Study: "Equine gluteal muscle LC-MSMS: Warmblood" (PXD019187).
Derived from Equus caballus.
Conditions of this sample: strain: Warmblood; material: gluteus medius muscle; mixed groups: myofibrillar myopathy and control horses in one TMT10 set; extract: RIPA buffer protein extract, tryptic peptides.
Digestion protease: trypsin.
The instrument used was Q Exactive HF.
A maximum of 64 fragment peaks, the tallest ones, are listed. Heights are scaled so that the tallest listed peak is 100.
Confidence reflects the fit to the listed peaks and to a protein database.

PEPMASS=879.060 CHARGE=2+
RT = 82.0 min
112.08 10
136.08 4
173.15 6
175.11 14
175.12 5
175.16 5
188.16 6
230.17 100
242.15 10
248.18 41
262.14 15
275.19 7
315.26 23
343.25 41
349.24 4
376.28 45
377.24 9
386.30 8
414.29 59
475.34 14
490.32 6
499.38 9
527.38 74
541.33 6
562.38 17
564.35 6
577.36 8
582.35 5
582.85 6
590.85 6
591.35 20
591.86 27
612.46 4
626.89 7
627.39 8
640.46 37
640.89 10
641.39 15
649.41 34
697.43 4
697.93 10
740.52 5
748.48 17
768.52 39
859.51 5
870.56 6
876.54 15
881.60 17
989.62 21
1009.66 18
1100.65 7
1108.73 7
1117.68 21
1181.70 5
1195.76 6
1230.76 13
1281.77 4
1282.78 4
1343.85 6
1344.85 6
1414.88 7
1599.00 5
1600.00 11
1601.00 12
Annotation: 376.28 is y1+ +K[TMT6plex], 475.34 is y2+ +V, 562.38 is y3+ +S, 649.41 is y4+ +S, 748.48 is y5+ +V, 876.54 is y6+ +Q, 989.62 is y7+ +L, 1117.68 is y8+ +Q, 1230.76 is y9+ +I, 1343.85 is y10+ +L, 1414.88 is y11+ +A, 343.25 is b1+ +[TMT6plex]-L, 414.29 is b2+ +A, 527.38 is b3+ +L, 640.46 is b4+ +I, 768.52 is b5+ +Q, 881.60 is b6+ +L, 1009.66 is b7+ +Q, 1108.73 is b8+ +V, 1195.76 is b9+ +S, 1282.78 is b10+ +S, 859.51 is y6-NH3+, 1100.65 is y8-NH3+, 315.26 is a1+, 386.30 is a2+, 499.38 is a3+, 612.46 is a4+, 740.52 is a5+, 870.56 is parent-NH3++, 242.15 is internal IQ, 230.17 is cleaved tag, 1344.85 is y10+ isotope
Peptide: [TMT6plex]-LALIQLQVSSVK[TMT6plex], 0.99
Formula: C75[13C]8H147N17[15N]2O21
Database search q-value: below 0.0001
Protein: Omega-amidase NIT2 (NIT2, A0A9L0TJV1)
Order taken from the database: none